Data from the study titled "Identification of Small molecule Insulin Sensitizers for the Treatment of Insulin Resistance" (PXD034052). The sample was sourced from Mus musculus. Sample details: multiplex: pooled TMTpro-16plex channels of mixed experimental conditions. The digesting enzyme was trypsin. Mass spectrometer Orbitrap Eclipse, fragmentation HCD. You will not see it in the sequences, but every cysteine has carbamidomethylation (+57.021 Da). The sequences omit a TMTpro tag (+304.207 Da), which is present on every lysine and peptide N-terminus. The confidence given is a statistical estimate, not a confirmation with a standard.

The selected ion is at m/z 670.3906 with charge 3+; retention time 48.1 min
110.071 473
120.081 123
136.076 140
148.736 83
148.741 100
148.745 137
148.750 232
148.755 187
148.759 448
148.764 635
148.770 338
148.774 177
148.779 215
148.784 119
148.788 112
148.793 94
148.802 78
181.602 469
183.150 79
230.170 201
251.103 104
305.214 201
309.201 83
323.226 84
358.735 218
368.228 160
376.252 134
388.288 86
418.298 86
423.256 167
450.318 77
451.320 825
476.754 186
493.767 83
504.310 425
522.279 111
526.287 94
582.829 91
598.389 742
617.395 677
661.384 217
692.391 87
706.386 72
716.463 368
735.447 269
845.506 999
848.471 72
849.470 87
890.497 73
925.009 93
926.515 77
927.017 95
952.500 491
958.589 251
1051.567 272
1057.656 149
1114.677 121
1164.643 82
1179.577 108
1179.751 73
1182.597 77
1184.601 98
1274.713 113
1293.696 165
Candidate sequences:
  AQLVEIVGCHFK	0.99
Elemental formula: C79[13C]14H151N19[15N]4O23S
Calculated monoisotopic mass: 2008.1425 Da
Share of listed intensity explained: 55%
Bonds covered: 11 of 11
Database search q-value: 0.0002
Protein: Histone deacetylase complex subunit SAP30 (Sap30, O88574)
Protein positions: 176-187
Taxon: Mus musculus
Residues the ladder does not order: none
Peak annotations: b5 at 845.506, y1 at 451.320, y2 at 598.389, b3 at 617.395, y5 at 952.500, imm H at 110.071, b2 at 504.310, b4 at 716.463, y6 at 1051.567, y3 at 735.447, b6 at 958.589, tag ion at 305.214, y5 2+ at 476.754, y8 at 1293.696, y3 2+ at 368.228, b7 at 1057.656, b1 at 376.252, imm F at 120.081, b8 at 1114.677, b9 at 1274.713, y6 2+ at 526.287, y7 2+ at 582.829, y7 at 1164.643, b10 2+ at 706.386